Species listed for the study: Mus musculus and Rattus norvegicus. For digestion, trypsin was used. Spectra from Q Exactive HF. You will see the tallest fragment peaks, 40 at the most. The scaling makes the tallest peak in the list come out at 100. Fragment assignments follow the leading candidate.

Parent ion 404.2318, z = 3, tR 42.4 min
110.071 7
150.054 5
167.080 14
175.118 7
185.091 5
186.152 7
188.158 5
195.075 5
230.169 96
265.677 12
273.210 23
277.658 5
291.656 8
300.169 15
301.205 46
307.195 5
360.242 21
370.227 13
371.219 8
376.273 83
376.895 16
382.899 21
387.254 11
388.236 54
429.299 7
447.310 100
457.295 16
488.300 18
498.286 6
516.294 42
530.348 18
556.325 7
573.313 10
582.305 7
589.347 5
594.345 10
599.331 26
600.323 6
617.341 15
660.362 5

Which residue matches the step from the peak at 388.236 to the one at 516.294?
Measured gap 128.058 versus residue mass 128.059: a match to glutamine (Q).

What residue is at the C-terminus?
Lysine, symbol K.

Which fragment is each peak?
ion	m/z
tag ion	230.169
a1	273.210
b1	301.205
a2	360.242
b2-H2O	370.227
y1	376.273
parent-CH4SO 3+	382.899
b2	388.236
y2-H2O	429.299
y2	447.310
a3	488.300
b3-H2O	498.286
b3	516.294
y3-CH4SO	530.348
a4	589.347
y3	594.345
b4-H2O	599.331
b4	617.341

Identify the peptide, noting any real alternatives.
(+229.16)-ASQTM(+15.99)AK(+229.16) [0.99]

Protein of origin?
NADH-ubiquinone oxidoreductase 75 kDa subunit, mitochondrial (Ndufs1, Q91VD9, Mus musculus), residues 703 to 709; number of other genes with the same peptide: 1.

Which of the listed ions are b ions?
b1, b2, b3 and b4.